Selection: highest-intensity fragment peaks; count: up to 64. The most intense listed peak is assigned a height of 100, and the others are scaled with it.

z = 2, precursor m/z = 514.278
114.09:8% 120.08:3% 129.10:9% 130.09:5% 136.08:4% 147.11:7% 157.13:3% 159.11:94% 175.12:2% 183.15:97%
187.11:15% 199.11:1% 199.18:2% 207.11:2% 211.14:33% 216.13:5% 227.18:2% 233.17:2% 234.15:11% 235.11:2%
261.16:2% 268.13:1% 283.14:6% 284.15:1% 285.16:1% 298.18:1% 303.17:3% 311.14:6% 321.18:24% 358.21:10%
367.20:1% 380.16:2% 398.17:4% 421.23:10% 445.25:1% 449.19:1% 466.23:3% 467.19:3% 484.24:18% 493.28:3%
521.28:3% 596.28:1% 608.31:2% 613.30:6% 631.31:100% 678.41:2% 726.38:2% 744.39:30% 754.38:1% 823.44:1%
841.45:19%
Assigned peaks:
147.11,y1 +K
234.15,y2 +S
321.18,y3 +S
484.24,y4 +Y
631.31,y5 +F
744.39,y6 +I
841.45,y7 +P
421.23,y7^2
187.11,b2 +SV
129.10,y1-18
130.09,y1-17
216.13,y2-18
303.17,y3-18
466.23,y4-18
613.30,y5-18
726.38,y6-18
823.44,y7-18
159.11,a2
183.15,internal PI-28
211.14,internal PI
233.17,internal IF-28
261.16,internal IF
283.14,internal FY-28
311.14,internal FY
358.21,internal PIF
380.16,internal FYS-18
398.17,internal FYS
521.28,internal PIFY
608.31,internal PIFYS
120.08,F immonium
136.08,Y immonium
Candidate sequences:
#1 SVPIFYSSK (confident)
Mods: none
Theoretical neutral mass: 1026.5386 Da
Explained intensity: 93%
Bonds covered: 7 of 8
From protein: Complement component C6 (C6, P13671)
Protein positions: 280-288
Species: Homo sapiens

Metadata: This sample is of Homo sapiens origin. Fragmentation: HCD.